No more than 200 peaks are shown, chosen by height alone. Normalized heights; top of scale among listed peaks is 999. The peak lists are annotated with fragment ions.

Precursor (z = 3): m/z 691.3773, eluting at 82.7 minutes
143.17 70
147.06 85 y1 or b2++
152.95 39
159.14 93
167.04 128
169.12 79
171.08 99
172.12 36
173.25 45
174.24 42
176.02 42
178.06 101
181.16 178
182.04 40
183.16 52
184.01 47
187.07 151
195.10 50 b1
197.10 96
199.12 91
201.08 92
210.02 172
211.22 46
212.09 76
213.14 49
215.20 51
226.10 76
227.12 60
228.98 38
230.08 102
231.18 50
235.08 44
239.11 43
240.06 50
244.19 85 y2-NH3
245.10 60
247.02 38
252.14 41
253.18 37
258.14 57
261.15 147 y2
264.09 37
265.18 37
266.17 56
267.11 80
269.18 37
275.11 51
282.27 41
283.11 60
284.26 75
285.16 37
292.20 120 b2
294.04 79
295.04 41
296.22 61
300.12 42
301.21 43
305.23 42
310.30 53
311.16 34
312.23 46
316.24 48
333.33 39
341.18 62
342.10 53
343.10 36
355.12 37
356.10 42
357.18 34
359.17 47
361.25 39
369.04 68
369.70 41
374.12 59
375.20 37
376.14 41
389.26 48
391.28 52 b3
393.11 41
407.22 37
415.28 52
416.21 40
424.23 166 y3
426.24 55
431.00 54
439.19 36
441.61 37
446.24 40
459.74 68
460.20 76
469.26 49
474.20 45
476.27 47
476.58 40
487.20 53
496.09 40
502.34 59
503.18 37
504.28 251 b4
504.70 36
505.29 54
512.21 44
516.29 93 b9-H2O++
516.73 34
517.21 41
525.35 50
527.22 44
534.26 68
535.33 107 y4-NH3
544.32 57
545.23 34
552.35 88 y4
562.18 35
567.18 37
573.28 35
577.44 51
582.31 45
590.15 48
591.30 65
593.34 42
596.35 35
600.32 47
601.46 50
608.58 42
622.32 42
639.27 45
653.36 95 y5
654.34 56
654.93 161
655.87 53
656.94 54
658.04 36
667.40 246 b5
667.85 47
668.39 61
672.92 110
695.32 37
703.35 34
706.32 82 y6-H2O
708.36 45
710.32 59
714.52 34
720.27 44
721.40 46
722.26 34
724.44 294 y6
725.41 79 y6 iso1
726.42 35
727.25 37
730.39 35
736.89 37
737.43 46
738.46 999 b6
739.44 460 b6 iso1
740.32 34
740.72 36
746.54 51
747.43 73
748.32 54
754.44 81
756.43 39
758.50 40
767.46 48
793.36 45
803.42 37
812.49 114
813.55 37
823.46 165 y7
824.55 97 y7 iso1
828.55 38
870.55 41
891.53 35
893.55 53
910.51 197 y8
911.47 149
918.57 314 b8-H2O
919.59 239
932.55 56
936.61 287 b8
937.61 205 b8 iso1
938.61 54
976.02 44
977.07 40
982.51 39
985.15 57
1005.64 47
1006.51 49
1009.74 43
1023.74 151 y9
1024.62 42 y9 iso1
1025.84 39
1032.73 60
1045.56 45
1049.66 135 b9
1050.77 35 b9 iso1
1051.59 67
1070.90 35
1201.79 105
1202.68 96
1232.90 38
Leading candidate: [Carbamidomethyl]-HPVLYAPTILSVATQYNK
P(correct): 0.45
Runners-up: H[Carbamidomethyl]PVLYAPTILSVATQYNK (confidence 0.40)
Positional isomers that this scan does not fully resolve.
Precursor neutral mass: 2071.110 Da

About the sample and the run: The proteins underwent trypsin digestion. Frag. method: HCD. Fragment tolerance: 0.5 m/z.